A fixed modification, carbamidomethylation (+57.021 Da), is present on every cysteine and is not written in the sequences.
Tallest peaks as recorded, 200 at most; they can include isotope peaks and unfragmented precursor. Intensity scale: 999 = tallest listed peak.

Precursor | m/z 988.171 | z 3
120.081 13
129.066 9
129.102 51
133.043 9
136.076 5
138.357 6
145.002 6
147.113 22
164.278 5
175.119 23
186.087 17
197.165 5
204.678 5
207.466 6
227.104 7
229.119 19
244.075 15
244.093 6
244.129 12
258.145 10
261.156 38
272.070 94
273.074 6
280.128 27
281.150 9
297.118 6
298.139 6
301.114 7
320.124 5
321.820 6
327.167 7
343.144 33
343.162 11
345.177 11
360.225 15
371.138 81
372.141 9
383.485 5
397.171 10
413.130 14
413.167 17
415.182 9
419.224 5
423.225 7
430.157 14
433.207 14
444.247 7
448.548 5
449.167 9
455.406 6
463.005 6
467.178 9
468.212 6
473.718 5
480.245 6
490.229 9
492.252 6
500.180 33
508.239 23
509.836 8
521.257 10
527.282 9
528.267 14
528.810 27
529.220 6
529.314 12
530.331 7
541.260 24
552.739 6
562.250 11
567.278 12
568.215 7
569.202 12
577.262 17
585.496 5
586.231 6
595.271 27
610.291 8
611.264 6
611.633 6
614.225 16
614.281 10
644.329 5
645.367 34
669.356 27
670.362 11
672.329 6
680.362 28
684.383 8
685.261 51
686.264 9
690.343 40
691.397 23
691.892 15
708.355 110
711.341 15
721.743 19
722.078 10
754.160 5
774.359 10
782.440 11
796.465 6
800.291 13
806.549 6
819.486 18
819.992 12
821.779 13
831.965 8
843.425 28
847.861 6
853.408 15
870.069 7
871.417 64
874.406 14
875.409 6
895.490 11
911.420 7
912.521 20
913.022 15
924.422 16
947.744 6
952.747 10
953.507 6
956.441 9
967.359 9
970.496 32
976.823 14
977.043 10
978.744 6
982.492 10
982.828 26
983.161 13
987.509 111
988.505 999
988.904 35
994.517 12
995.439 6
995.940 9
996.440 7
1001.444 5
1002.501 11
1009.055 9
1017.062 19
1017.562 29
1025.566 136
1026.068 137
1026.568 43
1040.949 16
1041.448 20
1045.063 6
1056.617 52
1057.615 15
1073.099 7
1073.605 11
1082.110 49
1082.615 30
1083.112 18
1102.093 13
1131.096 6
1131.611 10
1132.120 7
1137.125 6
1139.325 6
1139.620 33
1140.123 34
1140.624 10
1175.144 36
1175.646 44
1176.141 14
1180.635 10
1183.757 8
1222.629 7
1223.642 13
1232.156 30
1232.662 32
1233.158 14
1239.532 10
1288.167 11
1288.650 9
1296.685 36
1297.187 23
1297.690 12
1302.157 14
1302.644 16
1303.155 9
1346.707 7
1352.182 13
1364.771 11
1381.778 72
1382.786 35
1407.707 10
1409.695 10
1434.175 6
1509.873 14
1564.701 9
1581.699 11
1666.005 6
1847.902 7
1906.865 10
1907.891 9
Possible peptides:
  [Gln->pyro-Glu]-QCVENADLPEGEKKPIDQRLEGIVNK - 0.99
Modifications: cyclisation to pyroglutamate on the N-terminus
Formula: C126H208N36O44S
Explained intensity: 42%
Bonds covered: 17 of 25
Species: Homo sapiens
Residues whose order the peaks leave open: Q1-C2, G11-E12, P15-D17, Q18-E21, G22-I23
Interpreted peaks:
- 147.113: y1 +K
- 261.156: y2 +N
- 360.225: y3 +V
- 530.331: y5 +GI
- 1056.617: y9
- 528.810: y9++
- 1381.778: y12 +PID
- 691.397: y12++
- 1509.873: y13 +K
- 819.486: y14++ +K
- 912.521: y16++ +GE
- 977.043: y17++ +E
- 1025.566: y18++ +P
- 1082.110: y19++ +L
- 1139.620: y20++ +D
- 1175.144: y21++ +A
- 1232.156: y22++ +N
- 1296.685: y23++ +E
- 272.070: b2 +[Gln->pyro-Glu]-QC
- 371.138: b3 +V
- 500.180: b4 +E
- 614.225: b5 +N
- 685.261: b6 +A
- 800.291: b7 +D
- 1906.865: b17
- 129.102: y1-H2O
- 244.129: y2-NH3
- 1017.062: y18-NH3++
- 1073.099: y19-H2O++
- 1073.605: y19-NH3++
- 1223.642: y22-NH3++
- 1288.167: y23-NH3++
- 1564.701: b14-NH3
- 244.075: a2
- 343.144: a3
- 586.231: a5
- 982.492: precursor-NH3+++
- 186.087: int. NA
- 227.104: int. PE
- 229.119: int. VE
- 244.093: int. EN
- 258.145: int. EK
- 301.114: int. NAD
- 343.162: int. VEN
- 413.167: int. PEGE
- 430.157: int. ENAD
- 541.260: int. PEGEK
- 669.356: int. PEGEKK
- 133.043: C(cam) immonium
- 273.074: b2 13C
- 372.141: b3 13C
- 529.314: y9++ 13C
- 670.362: int. PEGEKK 13C
- 686.264: b6 13C
- 819.992: y14++ 13C
- 913.022: y16++ 13C
- 982.828: precursor-NH3+++ 13C
- 983.161: precursor-NH3+++ 13C2
- 1017.562: y18-NH3++ 13C
- 1026.068: y18++ 13C
- 1026.568: y18++ 13C2
- 1057.615: y9 13C
- 1082.615: y19++ 13C
- 1083.112: y19++ 13C2
- 1140.123: y20++ 13C
- 1140.624: y20++ 13C2
- 1175.646: y21++ 13C
- 1176.141: y21++ 13C2
- 1232.662: y22++ 13C
- 1233.158: y22++ 13C2
- 1297.187: y23++ 13C
- 1297.690: y23++ 13C2
- 1382.786: y12 13C

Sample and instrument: Species sampled: Homo sapiens. Conditions of this sample: clinical group: histologically normal; time: fetal; material: gut; extract: basic reversed-phase peptide fractionation; method: basic reversed-phase fractionation, LTQ Orbitrap Elite; fraction: 13. For digestion, trypsin was used. The spectra were recorded with HCD fragmentation.